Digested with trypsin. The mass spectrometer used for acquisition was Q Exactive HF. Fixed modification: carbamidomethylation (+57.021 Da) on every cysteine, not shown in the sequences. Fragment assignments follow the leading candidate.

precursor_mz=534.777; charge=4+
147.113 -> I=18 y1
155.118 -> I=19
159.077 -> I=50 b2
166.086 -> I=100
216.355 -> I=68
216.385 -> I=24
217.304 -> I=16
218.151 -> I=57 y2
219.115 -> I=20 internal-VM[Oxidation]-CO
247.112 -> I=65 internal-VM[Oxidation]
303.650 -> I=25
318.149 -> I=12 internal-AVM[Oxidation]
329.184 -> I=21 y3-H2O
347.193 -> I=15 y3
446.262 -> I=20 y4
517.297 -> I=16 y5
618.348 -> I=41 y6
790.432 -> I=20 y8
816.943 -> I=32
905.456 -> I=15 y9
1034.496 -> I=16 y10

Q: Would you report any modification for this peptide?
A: Yes, it is modified: oxidation on M4.

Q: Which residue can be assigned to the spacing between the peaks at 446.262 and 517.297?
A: The residue mass of alanine (A) is 71.037, which matches the gap of 71.035.

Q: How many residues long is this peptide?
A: 21 residues in total.

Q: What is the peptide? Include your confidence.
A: SAVM[Oxidation]VGLKDGKEDTATAVEAK
Certainty: 99%

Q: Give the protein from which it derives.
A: ABC transporter substrate-binding protein (IGS65_000420, A0AAX1K2I9), residues 370 to 390.